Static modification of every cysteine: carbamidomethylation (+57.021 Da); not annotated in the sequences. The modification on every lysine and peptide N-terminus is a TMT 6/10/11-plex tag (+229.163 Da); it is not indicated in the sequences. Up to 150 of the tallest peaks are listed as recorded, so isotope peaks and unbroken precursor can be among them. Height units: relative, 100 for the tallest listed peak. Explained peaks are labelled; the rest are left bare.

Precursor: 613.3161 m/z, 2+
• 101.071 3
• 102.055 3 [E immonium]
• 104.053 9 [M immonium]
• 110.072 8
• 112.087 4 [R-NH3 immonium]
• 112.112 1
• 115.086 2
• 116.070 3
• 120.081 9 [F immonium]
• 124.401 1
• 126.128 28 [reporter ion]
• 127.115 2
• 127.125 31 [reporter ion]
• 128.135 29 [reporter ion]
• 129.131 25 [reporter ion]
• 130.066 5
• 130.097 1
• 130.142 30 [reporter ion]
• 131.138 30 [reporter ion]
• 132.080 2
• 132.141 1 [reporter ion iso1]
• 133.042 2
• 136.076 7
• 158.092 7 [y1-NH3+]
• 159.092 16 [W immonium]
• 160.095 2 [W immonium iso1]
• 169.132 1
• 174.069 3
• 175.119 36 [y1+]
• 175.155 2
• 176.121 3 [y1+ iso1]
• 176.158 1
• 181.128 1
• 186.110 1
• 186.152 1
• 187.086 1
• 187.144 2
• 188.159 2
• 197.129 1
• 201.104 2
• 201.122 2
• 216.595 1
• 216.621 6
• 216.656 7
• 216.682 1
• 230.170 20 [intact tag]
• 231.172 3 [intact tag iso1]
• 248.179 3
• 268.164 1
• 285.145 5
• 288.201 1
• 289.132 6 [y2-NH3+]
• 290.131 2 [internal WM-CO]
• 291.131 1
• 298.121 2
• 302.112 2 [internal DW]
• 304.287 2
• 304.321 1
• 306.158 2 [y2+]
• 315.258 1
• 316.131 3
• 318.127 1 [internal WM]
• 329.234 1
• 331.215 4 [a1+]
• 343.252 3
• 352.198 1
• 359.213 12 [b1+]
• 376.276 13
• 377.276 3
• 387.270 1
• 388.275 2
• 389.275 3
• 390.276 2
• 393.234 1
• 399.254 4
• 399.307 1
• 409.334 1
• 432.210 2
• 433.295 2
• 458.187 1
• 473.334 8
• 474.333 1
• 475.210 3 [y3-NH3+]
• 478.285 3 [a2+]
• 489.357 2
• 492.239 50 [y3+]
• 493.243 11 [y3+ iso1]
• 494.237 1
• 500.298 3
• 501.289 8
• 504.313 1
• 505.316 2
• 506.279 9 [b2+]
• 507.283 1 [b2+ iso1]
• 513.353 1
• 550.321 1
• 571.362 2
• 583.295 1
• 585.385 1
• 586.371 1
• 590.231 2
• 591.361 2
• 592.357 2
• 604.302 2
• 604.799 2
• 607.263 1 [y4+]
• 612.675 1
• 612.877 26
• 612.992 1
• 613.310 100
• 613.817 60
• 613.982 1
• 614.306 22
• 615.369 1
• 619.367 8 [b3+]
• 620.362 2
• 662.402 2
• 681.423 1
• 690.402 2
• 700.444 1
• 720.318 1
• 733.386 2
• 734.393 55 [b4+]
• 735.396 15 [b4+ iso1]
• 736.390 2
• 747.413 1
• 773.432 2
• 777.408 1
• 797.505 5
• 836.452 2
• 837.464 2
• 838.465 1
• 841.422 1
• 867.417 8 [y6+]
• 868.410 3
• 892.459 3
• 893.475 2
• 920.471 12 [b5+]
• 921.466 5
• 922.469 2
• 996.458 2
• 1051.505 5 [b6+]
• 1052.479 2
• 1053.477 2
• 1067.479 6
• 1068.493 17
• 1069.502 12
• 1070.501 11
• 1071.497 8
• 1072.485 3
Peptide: EFIDWMR (almost certain)
Chemical formula: C54[13C]4H85N12[15N]O14S
Error: +1.0 ppm
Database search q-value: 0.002
Protein's organism: Rattus norvegicus
Observed mass: 1224.618 Da

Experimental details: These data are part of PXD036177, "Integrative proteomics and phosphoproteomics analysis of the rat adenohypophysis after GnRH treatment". Taxon: Rattus norvegicus. Sample conditions: material: adenohypophysis; multiplexed conditions: negative control and GnRH (gonadorelin) treated. Digestion enzyme: trypsin. Acquisition: HCD on Q Exactive HF.